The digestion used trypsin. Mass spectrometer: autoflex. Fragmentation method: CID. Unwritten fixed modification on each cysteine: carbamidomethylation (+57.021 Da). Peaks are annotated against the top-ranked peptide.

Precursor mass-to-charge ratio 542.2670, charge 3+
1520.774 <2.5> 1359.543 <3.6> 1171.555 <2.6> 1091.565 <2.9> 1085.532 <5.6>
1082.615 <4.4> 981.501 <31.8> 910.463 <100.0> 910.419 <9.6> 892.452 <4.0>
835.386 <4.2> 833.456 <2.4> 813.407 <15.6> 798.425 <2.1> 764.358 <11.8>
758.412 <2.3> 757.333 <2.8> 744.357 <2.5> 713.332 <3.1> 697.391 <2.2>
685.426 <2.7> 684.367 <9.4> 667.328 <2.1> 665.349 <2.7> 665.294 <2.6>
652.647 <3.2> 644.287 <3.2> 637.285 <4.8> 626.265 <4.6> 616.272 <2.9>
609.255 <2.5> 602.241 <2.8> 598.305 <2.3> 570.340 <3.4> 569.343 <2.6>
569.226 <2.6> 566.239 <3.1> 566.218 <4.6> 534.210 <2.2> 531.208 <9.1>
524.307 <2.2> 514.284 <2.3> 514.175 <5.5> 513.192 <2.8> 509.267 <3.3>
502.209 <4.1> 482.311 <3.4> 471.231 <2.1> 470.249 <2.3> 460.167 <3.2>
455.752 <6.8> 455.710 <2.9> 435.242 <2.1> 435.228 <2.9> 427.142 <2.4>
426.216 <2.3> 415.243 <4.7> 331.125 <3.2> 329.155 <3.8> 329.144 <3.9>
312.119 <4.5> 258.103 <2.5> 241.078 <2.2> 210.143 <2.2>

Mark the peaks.
- y8, 910.463
- y9, 981.501
- y7, 813.407
- y6, 684.367
- b5, 531.208
- b5-NH3, 514.175
- int. PEDSH, 566.218
- y8-H2O, 892.452
- int. QEA, 329.144
- y4, 482.311
- b6, 644.287
- b4, 460.167
- b3, 331.125
- b5-H2O, 513.192
- y5, 569.343

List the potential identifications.
SDQEAIAPEDSHVVK (0.99)

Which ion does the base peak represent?
The peak at m/z 910.463 is the ion y8, which here means the last 8 residues (PEDSHVVK), charge 1+.

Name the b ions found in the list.
b3, b4, b5 and b6.

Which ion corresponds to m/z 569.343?
m/z 569.343 represents y5, namely the last 5 residues (SHVVK), charge 1+.